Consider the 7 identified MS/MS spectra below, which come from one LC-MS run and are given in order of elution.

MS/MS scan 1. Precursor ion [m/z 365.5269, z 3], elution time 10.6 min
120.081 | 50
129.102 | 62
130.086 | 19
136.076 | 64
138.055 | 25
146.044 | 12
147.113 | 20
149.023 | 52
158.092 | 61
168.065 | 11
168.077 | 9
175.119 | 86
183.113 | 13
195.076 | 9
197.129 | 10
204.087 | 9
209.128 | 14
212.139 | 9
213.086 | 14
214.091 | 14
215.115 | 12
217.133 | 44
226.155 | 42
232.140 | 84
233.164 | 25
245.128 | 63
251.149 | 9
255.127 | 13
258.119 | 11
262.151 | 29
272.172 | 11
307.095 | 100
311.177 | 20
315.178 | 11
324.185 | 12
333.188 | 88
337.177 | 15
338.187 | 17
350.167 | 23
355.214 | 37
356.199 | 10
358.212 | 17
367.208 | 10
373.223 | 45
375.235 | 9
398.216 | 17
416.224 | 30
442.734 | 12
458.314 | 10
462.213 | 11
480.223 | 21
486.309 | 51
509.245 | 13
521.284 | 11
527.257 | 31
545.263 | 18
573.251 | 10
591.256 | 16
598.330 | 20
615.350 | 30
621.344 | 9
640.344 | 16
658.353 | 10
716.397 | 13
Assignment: KPFIEM(+15.99)TGR
P(correct): 0.99
Mods: oxidation on M6; Molecular formula: C48H79N13O14S; Monoisotopic mass: 1093.5590 Da; Stretches of unproven order: K1-P2
Matched peaks: {"120.081": "Imm-F", "158.092": "y1-NH3", "175.119": "y1", "209.128": "b2-NH3", "215.115": "y2-NH3", "217.133": "internal PF-CO", "226.155": "b2", "232.140": "y2", "245.128": "internal PF", "315.178": "y3-H2O", "333.188": "y3", "355.214": "b3-H2O", "356.199": "b3-NH3", "358.212": "internal PFI", "373.223": "b3", "416.224": "y4-CH4SO", "458.314": "a4", "462.213": "y4-H2O", "480.223": "y4", "486.309": "b4", "591.256": "y5-H2O", "615.350": "b5", "658.353": "y6-CH4SO"}

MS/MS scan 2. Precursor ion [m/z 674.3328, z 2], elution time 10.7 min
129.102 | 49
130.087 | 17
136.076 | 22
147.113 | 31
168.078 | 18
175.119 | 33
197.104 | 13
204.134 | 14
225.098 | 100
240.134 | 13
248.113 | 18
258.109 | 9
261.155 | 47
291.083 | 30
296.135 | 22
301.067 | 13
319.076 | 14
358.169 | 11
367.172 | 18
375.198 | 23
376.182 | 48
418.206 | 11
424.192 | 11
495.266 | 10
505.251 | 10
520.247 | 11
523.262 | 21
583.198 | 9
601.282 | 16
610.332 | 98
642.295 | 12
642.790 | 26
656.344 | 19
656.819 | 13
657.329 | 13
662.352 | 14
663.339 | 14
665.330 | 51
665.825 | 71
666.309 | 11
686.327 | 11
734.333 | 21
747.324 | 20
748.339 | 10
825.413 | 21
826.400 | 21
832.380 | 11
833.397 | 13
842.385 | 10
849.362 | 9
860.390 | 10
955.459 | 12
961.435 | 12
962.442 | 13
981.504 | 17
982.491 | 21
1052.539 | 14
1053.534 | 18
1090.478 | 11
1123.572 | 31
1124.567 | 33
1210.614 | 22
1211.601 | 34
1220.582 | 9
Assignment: HSAAGVYSSINGGK
P(correct): 0.90
Mods: none; Molecular formula: C57H90N18O20; Monoisotopic mass: 1346.6579 Da; Stretches of unproven order: none
Matched peaks: {"129.102": "y1-H2O", "130.087": "y1-NH3", "136.076": "Imm-Y", "147.113": "y1", "197.104": "a2", "204.134": "y2", "225.098": "b2", "261.155": "y3", "296.135": "b3", "358.169": "y4-NH3", "367.172": "b4", "375.198": "y4", "424.192": "b5", "495.266": "a6", "505.251": "b6-H2O", "523.262": "b6", "601.282": "b13^2", "662.352": "y7", "665.330": "parent-H2O^2", "665.825": "parent-NH3^2", "686.327": "b7", "825.413": "y8", "842.385": "b9-H2O", "860.390": "b9", "955.459": "b10-H2O", "981.504": "y10", "1052.539": "y11", "1053.534": "y11+i", "1123.572": "y12", "1124.567": "y12+i", "1210.614": "y13"}

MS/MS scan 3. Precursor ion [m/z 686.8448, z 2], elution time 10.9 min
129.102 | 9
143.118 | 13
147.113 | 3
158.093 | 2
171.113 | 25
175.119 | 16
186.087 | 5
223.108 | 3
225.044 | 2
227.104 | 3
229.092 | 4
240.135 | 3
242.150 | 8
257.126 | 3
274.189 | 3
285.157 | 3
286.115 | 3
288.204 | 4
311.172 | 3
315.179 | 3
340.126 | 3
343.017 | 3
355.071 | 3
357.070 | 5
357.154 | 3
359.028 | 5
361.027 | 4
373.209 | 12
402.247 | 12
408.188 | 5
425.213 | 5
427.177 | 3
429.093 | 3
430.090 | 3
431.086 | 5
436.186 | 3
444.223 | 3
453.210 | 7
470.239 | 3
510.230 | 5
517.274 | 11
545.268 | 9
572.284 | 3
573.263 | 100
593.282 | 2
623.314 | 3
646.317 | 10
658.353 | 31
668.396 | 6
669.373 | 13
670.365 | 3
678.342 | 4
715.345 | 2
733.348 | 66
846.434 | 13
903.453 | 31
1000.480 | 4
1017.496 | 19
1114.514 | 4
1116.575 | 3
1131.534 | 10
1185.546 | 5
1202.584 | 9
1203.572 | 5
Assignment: VAANNGISEDQVR
P(correct): 0.99
Mods: none; Molecular formula: C55H93N19O22; Monoisotopic mass: 1371.6743 Da; Stretches of unproven order: V1-A2
Matched peaks: {"143.118": "a2", "158.093": "y1-NH3", "171.113": "b2", "175.119": "y1", "186.087": "internal AN", "229.092": "internal NN", "242.150": "b3", "257.126": "internal AAN", "274.189": "y2", "285.157": "internal NGI", "286.115": "internal NNG", "357.154": "internal ANNG", "402.247": "y3", "453.210": "b5-NH3", "470.239": "b5", "510.230": "b6-NH3", "517.274": "y4", "593.282": "y11-NH3^2", "623.314": "b7-NH3", "646.317": "y5", "715.345": "y6-H2O", "733.348": "y6", "846.434": "y7", "903.453": "y8", "1000.480": "y9-NH3", "1017.496": "y9", "1114.514": "y10-NH3", "1131.534": "y10", "1185.546": "y11-NH3", "1202.584": "y11"}

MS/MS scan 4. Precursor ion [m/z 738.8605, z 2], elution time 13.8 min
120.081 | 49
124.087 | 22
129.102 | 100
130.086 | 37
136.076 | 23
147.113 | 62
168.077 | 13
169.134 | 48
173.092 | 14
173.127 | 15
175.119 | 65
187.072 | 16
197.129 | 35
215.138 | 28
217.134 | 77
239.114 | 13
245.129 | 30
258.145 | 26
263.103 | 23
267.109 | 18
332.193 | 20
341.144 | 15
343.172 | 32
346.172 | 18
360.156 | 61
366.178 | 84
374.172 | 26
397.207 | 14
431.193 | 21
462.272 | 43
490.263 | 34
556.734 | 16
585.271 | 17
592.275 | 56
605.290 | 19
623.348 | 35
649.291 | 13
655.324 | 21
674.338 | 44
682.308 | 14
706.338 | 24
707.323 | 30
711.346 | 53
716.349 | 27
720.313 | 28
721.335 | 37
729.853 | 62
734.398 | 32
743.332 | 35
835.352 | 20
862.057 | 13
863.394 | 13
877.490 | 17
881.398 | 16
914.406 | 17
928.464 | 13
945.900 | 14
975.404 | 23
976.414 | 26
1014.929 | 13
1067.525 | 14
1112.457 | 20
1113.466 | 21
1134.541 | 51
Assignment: EGRPSTDAILTC[+58.0055]R
P(correct): 0.90
Matched peaks: {"175.119": "y1", "187.072": "b2", "343.172": "b3", "674.338": "y12^2", "729.853": "parent-H2O^2", "743.332": "b7", "1134.541": "y10"}

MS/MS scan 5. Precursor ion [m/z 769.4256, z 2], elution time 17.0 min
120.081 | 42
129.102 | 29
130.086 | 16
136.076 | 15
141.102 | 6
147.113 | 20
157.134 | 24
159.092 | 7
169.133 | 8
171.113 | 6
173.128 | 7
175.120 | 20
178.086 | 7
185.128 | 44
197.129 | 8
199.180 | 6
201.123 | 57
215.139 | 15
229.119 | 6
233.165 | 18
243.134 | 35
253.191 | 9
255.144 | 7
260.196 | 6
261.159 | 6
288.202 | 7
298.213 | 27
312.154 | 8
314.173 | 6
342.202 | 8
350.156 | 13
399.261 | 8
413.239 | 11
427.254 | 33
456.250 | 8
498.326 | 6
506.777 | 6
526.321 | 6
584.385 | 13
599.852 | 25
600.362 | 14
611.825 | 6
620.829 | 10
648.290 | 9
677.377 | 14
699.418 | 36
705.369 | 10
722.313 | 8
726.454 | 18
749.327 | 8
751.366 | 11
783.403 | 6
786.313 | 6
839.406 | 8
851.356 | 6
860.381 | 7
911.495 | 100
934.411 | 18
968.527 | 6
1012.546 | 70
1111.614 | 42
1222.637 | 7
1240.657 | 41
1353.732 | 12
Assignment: ALIEVTPDDRPALK
P(correct): 0.90
Mods: none; Molecular formula: C68H116N18O22; Monoisotopic mass: 1536.8512 Da; Stretches of unproven order: A1-L2, P7-D8, R10-A12
Matched peaks: {"129.102": "y1-H2O", "130.086": "y1-NH3", "147.113": "y1", "157.134": "a2", "173.128": "internal VT-CO", "185.128": "b2", "201.123": "internal VT", "215.139": "internal IE-CO", "229.119": "internal EV", "243.134": "internal IE", "260.196": "y2", "298.213": "b3", "342.202": "internal IEV", "399.261": "a4", "427.254": "b4", "456.250": "y8^2", "498.326": "a5", "506.777": "y9^2", "526.321": "b5", "584.385": "y5", "611.825": "y11-H2O^2", "620.829": "y11^2", "677.377": "y12^2", "699.418": "y6", "911.495": "y8", "1012.546": "y9", "1111.614": "y10", "1222.637": "y11-H2O", "1240.657": "y11", "1353.732": "y12"}

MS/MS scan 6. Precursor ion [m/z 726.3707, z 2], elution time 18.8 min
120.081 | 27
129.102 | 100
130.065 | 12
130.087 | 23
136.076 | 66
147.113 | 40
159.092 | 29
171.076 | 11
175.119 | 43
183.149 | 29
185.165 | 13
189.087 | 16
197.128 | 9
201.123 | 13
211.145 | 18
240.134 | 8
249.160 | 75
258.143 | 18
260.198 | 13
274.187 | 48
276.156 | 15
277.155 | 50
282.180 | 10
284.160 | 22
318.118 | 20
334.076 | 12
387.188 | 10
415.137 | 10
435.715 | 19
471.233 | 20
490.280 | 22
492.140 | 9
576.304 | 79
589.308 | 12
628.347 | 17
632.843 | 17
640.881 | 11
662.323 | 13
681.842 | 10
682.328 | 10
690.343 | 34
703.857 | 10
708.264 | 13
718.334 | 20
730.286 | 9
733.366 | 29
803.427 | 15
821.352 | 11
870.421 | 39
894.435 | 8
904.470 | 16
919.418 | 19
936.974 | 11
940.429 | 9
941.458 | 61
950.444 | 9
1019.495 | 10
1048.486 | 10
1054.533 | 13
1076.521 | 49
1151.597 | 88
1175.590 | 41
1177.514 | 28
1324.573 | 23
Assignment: YLVGDTITEADVR
P(correct): 0.99
Mods: none; Molecular formula: C63H102N16O23; Monoisotopic mass: 1450.7304 Da; Stretches of unproven order: Y1-L2, T8-D11
Matched peaks: {"136.076": "Imm-Y", "175.119": "y1", "249.160": "a2", "274.187": "y2", "277.155": "b2", "387.188": "internal GDTI", "690.343": "y6", "803.427": "y7", "904.470": "y8", "1019.495": "y9", "1076.521": "y10", "1175.590": "y11"}

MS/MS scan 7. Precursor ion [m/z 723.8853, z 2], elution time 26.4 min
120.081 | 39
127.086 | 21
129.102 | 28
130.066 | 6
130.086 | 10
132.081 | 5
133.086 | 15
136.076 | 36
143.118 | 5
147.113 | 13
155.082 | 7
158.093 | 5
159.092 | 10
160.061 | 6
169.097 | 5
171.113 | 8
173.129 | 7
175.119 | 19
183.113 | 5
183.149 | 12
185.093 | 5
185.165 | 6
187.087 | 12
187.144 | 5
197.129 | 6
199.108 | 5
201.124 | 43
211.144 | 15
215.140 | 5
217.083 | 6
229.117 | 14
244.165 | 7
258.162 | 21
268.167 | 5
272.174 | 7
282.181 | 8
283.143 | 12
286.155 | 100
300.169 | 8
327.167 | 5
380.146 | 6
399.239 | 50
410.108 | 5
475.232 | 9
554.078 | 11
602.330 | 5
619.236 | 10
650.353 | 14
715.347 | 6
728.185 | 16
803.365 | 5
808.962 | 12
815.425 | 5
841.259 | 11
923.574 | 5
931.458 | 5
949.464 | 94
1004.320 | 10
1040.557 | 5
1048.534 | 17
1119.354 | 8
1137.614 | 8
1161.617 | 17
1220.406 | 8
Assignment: VWLVPSDFGDALK
P(correct): 0.90
Mods: none; Molecular formula: C69H103N15O19; Monoisotopic mass: 1445.7555 Da; Stretches of unproven order: V1-W2, P5-D7, F8-L12
Matched peaks: {"120.081": "Imm-F", "129.102": "y1-H2O", "130.086": "y1-NH3", "147.113": "y1", "159.092": "Imm-W", "185.093": "internal PS", "197.129": "internal VP", "258.162": "a2", "272.174": "internal WL-CO", "286.155": "b2", "300.169": "internal WL", "399.239": "b3", "475.232": "y9^2", "619.236": "internal PSDFGD", "650.353": "y6", "931.458": "y9-H2O", "949.464": "y9", "1048.534": "y10", "1161.617": "y11"}

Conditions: Enzyme used for proteolysis: trypsin. Spectra were acquired by HCD fragmentation; the instrument was Q Exactive HF.